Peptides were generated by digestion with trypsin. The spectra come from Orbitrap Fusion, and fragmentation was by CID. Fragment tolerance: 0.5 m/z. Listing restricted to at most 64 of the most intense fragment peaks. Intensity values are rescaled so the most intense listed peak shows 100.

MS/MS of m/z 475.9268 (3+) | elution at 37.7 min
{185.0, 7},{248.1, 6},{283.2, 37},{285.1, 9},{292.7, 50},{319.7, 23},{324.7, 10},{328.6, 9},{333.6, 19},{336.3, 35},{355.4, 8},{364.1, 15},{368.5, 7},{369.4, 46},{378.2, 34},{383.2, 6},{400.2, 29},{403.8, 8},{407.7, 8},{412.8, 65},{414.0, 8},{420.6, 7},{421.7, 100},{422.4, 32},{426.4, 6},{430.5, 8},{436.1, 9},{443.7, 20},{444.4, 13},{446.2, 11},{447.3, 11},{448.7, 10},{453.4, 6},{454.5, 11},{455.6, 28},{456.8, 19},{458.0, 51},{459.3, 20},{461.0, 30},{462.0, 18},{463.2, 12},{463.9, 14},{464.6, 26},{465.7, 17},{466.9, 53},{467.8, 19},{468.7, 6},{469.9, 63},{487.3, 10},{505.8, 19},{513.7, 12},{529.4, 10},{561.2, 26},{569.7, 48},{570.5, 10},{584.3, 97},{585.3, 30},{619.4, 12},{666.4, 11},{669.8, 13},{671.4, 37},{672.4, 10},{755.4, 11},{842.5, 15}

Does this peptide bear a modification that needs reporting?
Yes, it carries a TMT 6/10/11-plex tag on the N-terminus.

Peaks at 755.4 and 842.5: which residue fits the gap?
Gap: 87.1 | Match: serine (S) | Residue mass: 87.0

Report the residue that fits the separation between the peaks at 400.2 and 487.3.
The spacing comes out at 87.1. That corresponds to serine (S), residue mass 87.0.

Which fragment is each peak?
400.2	y4
487.3	y5
584.3	y6
292.7	y6²⁺
671.4	y7
336.3	y7²⁺
755.4	b5
378.2	b5²⁺
842.5	b6
421.7	b6²⁺
513.7	b8²⁺
383.2	y4-NH3
412.8	b6-H2O²⁺
285.1	y3-H2O or b3²⁺
469.9	prec-H2O³⁺
585.3	y6 13C
672.4	y7 13C

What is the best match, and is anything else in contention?
[TMT6plex]-HTTSVSPSPAGR, almost certain

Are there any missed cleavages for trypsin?
No.

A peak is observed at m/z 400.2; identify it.
Assignment for m/z 400.2: y4, i.e. the last 4 residues (PAGR), charge 1+.

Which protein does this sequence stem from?
Dedicator of cytokinesis protein 4 (DOCK4, Q8N1I0), residues 1803 to 1814.